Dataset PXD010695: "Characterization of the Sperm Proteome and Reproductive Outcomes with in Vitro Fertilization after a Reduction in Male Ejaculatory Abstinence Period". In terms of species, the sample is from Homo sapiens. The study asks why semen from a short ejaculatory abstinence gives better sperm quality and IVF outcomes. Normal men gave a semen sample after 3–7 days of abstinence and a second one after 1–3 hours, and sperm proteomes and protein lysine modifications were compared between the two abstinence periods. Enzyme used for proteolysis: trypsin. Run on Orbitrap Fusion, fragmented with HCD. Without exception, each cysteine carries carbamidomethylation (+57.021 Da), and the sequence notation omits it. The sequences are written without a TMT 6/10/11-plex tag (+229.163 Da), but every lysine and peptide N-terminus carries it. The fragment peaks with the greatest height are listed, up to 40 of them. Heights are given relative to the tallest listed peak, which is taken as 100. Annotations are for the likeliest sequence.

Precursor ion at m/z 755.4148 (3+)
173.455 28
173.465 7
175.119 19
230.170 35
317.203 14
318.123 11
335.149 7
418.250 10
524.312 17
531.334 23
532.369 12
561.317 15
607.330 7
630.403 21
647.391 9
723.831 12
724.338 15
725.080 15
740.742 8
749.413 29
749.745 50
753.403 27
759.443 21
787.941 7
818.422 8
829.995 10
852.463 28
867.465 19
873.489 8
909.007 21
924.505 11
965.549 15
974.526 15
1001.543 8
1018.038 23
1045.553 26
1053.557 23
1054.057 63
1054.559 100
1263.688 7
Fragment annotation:
parent-NH3^3: 749.745
cleaved tag: 230.170
parent-H2O^3: 749.413
b11^2: 852.463
y10^2: 753.403
b14^2: 1045.553
b3: 531.334
b4: 630.403
b5: 759.443
b12^2: 909.007
y1: 175.119
y12^2: 867.465
y6^2: 524.312
y14^2: 974.526
y4: 561.317
b13^2: 965.549
b1: 317.203
y2-NH3: 318.123
b2: 418.250
b6: 873.489
b7: 1001.543
y8: 1263.688
y2: 335.149
b10^2: 787.941
Matches: {"STLVENQSEKELLCR": "firm, 99%"}
PTMs: only the fixed ones | Elemental formula: C90[13C]8H168N24[15N]2O32S | Monoisotopic mass: 2263.2248 Da | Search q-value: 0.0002 | From protein: Coiled-coil domain-containing protein 136 (CCDC136, Q96JN2) | Position in protein: 407-421 | Organism: Homo sapiens | Neutral mass: 2263.223 Da